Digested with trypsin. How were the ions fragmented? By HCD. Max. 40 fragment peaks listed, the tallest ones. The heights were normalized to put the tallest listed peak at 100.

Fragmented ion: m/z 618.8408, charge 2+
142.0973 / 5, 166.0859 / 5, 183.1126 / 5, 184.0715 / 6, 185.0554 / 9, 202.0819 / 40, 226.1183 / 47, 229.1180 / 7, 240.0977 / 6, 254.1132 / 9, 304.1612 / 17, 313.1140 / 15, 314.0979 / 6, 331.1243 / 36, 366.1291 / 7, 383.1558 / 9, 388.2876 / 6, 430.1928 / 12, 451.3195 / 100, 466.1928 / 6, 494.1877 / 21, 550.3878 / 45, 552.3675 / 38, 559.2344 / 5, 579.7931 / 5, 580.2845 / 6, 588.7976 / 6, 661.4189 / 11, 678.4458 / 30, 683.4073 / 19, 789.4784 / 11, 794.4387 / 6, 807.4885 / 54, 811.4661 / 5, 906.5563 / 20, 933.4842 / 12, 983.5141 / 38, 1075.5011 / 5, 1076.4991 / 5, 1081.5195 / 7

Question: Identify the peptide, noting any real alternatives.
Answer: NSEVEQVK(tmtpro)
How sure: firm

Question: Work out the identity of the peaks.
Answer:
184.0715	b2-H2O
185.0554	b2-NH3
202.0819	b2
229.1180	int(EV)
313.1140	b3-H2O
314.0979	b3-NH3
331.1243	b3
430.1928	b4
451.3195	y1
550.3878	y2
559.2344	b5
661.4189	y3-NH3
678.4458	y3
789.4784	y4-H2O
807.4885	y4
906.5563	y5

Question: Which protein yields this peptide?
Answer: Phosphatidylserine decarboxylase proenzyme, mitochondrial (Pisd, Q8BSF4), residues 199 to 206; number of other genes with the same peptide: 1.

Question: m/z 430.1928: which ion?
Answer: The peak at m/z 430.1928 comes from b4, that is, the first 4 residues (NSEV), charge 1+.

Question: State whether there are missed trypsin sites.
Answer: No.

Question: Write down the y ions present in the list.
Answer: y1, y2, y3, y4 and y5.